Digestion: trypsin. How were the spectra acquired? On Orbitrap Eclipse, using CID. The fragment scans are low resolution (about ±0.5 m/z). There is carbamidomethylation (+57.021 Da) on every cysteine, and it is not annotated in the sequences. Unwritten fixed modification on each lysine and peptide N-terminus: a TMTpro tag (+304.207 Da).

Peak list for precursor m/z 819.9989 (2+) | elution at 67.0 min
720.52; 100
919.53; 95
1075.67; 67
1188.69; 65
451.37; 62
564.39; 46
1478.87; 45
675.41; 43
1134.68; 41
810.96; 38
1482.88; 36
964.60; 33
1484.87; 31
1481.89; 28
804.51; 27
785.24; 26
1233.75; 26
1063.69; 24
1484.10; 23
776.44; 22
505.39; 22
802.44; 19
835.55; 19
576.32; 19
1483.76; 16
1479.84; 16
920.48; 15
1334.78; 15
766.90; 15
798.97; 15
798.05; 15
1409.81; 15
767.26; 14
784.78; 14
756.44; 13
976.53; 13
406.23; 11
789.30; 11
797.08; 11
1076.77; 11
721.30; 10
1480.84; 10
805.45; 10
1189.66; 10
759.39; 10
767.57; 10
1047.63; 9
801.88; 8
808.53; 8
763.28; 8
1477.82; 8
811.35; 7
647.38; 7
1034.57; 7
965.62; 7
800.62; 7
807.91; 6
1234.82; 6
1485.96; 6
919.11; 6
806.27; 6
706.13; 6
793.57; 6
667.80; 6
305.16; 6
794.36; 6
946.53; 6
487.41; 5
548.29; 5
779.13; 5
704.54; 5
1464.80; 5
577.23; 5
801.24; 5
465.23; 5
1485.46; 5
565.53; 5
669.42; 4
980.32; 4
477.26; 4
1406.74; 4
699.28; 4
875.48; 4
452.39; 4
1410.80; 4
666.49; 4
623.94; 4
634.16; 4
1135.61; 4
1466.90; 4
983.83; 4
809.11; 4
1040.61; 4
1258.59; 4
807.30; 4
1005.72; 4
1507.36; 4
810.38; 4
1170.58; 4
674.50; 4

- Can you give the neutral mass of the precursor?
  A neutral mass of 1637.983 Da follows from (m/z − 1.00728) × 2.

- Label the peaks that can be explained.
  - y1 +K, 451.37
- y2 +I, 564.39
- y4 +GV, 720.52
- y5 +D, 835.55
- y6 +E, 964.60
- y7 +V, 1063.69
- y8 +A, 1134.68
- y9 +V, 1233.75
- b1 +T, 406.23
- b2 +V, 505.39
- b3 +A, 576.32
- b4 +V, 675.41
- b5 +E, 804.51
- b6 +D, 919.53
- b7 +G, 976.53
- b8 +V, 1075.67
- b9 +I, 1188.69
- y6-H2O, 946.53
- b2-H2O, 487.41
- a4, 647.38
- a8, 1047.63
- prec-H2O^2, 810.96
- y1 13C, 452.39
- y2 13C, 565.53
- b3 13C, 577.23
- b5 13C, 805.45
- b6 13C, 920.48
- y6 13C, 965.62
- b8 13C, 1076.77
- y8 13C, 1135.61
- b9 13C, 1189.66
- y9 13C, 1234.82

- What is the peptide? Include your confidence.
  TVAVEDGVIK 99%

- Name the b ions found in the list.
  b1, b2, b3, b4, b5, b6, b7, b8 and b9.